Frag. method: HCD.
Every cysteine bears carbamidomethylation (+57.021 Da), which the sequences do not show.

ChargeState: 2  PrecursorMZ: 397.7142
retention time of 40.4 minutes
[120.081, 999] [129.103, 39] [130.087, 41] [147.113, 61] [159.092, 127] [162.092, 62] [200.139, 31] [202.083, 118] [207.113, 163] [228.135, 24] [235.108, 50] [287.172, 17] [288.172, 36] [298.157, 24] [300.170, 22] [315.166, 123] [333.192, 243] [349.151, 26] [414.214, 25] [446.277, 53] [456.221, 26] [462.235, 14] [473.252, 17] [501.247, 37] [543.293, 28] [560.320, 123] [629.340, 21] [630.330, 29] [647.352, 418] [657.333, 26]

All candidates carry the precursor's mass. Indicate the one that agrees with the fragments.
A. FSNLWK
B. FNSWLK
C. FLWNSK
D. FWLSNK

Answer A: FSNLWK.

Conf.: 0.99
Fragment matches: [(120.08, "immonium F"), (129.10, "y1-H2O"), (130.09, "y1-NH3"), (147.11, "y1"), (159.09, "immonium W"), (200.14, "int NL-CO"), (202.08, "int SN"), (207.11, "a2"), (228.14, "int NL"), (235.11, "b2"), (300.17, "int LW"), (315.17, "int SNL"), (333.19, "y2"), (349.15, "b3"), (414.21, "int NLW"), (446.28, "y3"), (462.24, "b4"), (501.25, "int SNLW"), (543.29, "y4-NH3"), (560.32, "y4"), (629.34, "y5-H2O"), (630.33, "y5-NH3"), (647.35, "y5")]